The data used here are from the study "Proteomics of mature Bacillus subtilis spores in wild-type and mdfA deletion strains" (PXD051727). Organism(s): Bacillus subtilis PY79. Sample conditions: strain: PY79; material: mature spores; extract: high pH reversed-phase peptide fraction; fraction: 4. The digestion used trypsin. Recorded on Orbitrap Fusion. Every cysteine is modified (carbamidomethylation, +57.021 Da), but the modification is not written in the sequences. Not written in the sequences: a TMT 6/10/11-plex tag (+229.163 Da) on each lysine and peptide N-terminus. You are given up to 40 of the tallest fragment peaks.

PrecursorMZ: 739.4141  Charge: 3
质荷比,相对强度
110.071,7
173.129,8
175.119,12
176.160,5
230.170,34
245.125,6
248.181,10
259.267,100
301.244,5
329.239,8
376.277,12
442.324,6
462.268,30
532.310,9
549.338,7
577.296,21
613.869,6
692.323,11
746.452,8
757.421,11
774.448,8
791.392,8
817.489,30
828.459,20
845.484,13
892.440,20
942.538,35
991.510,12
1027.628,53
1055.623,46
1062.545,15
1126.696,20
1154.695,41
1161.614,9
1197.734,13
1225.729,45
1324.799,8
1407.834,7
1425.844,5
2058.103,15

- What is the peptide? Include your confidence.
  1. YRPQAPIVAVTVN[+0.9840]DSISR: confident, 99%

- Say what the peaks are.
  1027.628 = a7, 1055.623 = b7, 1225.729 = b9, 1154.695 = b8, 942.538 = b6, 230.170 = whole tag, 462.268 = y4, 817.489 = a5, 577.296 = y5, 1126.696 = a8, 828.459 = b5-NH3, 892.440 = y8, 1062.545 = y10, 1197.734 = a9, 845.484 = b5, 991.510 = y9, 175.119 = y1, 757.421 = b4-NH3, 692.323 = y6, 532.310 = b2-NH3, 1161.614 = y11, 1324.799 = b10, 791.392 = y7, 774.448 = b4, 746.452 = a4, 549.338 = b2, 1407.834 = b11-H2O, 245.125 = y2-NH3, 1425.844 = b11